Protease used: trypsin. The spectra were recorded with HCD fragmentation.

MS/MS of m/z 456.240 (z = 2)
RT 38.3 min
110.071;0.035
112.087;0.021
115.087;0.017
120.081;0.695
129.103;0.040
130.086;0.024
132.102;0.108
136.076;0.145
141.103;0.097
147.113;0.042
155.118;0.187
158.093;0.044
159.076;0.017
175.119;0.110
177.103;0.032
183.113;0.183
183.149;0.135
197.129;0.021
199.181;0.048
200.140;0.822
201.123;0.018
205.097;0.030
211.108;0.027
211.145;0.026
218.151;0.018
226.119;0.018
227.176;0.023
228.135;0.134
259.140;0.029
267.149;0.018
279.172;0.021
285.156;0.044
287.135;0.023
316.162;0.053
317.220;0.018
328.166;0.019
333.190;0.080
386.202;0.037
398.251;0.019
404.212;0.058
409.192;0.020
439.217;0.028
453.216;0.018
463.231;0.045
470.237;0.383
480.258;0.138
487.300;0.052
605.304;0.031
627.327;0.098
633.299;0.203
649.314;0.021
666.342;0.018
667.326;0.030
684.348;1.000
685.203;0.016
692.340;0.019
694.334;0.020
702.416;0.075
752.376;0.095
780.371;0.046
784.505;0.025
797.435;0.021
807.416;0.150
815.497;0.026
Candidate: NIGFFGTR
Conf.: confident
Modifications: none | Chemical formula: C42H62N12O11 | Explained intensity: 58% | Backbone bonds with an ion: 6 of 7 | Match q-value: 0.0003 | Neutral mass: 910.465 Da | Order not fixed by the main ion series: G6-T7
Fragment matches:
  175.119 y1
  333.190 y3
  480.258 y4
  627.327 y5
  684.348 y6
  797.435 y7
  228.135 b2
  285.156 b3
  158.093 y1-NH3
  259.140 y2-NH3
  316.162 y3-NH3
  463.231 y4-NH3
  666.342 y6-H2O
  667.326 y6-NH3
  211.108 b2-NH3
  267.149 b3-H2O
  200.140 a2
  159.076 GT internal
  177.103 GF-CO internal
  205.097 GF internal
  453.216 FFGT internal
  112.087 Imm-R-NH3
  120.081 Imm-F